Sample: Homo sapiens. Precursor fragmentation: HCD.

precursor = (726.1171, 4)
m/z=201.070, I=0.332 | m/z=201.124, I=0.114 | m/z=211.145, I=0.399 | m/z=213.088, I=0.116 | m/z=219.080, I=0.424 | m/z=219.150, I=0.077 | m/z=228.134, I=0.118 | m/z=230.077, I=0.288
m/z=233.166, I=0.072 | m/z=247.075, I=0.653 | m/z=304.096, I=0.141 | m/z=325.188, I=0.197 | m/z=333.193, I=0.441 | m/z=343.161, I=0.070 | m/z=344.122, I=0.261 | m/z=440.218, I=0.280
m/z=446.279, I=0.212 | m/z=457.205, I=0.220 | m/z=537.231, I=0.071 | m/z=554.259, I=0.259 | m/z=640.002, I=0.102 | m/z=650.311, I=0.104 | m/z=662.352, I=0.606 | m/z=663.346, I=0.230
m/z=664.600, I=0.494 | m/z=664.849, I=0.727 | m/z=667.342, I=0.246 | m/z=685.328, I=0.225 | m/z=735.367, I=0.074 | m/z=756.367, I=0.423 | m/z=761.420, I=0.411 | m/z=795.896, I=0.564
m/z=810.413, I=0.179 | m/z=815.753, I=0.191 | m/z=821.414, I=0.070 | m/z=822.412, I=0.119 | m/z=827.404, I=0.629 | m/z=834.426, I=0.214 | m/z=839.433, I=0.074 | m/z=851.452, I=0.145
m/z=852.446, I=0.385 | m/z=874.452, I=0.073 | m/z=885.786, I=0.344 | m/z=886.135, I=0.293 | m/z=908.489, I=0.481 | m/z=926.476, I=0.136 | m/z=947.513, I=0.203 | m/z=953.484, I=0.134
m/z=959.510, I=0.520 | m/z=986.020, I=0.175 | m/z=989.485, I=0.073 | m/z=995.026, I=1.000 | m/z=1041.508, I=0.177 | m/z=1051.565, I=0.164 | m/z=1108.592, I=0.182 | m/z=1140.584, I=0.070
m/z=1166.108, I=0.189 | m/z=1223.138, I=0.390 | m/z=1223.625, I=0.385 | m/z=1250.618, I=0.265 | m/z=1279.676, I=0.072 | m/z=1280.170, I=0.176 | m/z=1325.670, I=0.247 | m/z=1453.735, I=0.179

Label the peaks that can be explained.
995.026: y17++
664.849: y23++++ 13C
247.075: b2
662.352: y5
795.896: y13++
959.510: y16++
664.600: y23++++
908.489: y7
333.193: y2
219.080: a2
761.420: y6
211.145: internal-PL
1223.138: y21++
852.446: y14++
885.786: y23+++
230.077: internal-ND
440.218: internal-DPLN
344.122: b3
554.259: internal-PLNDN
1325.670: y11
667.342: internal-PLNDNI
663.346: y11++
457.205: b4
446.279: y3
325.188: internal-PLN
815.753: y21+++
1166.108: y20++
1108.592: y19++
1453.735: y12
1280.170: y22++ 13C
986.020: y17-H2O++
1051.565: y18++
228.134: internal-LN
213.088: internal-DP
640.002: y16+++
1279.676: y22++
343.161: internal-LND

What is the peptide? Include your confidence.
* MDPLNDNIATLLHQSSDKFVSELWK (0.99)